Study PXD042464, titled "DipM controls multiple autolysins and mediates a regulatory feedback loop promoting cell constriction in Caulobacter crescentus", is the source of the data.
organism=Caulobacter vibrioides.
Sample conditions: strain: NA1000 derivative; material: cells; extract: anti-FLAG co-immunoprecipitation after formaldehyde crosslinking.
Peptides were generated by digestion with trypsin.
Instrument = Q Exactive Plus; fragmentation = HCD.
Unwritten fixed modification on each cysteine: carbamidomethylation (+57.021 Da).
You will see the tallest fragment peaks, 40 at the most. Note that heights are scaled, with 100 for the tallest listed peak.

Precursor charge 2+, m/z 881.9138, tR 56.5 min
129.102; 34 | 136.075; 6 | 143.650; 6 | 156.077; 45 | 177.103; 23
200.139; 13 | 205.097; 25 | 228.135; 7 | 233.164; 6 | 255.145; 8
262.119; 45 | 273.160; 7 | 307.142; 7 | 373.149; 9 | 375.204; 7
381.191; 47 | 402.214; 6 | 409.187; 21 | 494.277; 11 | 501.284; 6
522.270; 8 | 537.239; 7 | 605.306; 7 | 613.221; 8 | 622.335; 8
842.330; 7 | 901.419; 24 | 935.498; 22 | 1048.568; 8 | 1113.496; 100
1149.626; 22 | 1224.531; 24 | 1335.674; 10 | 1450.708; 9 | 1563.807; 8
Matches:
#1 GFGFIQPDNGGGDVFVH	secure
PTMs: none | Formula: C81H111N21O24 | Theoretical neutral mass: 1761.8111 Da | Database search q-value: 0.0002 | Neutral mass: 1761.813 Da
Peak annotations: 156.077 = y1, 255.145 = y2, 402.214 = y3, 501.284 = y4, 901.419 = y9, 1113.496 = y11, 205.097 = b2, 262.119 = b3, 409.187 = b4, 522.270 = b5, 1224.531 = y12-NH3, 177.103 = a2, 381.191 = a4, 494.277 = a5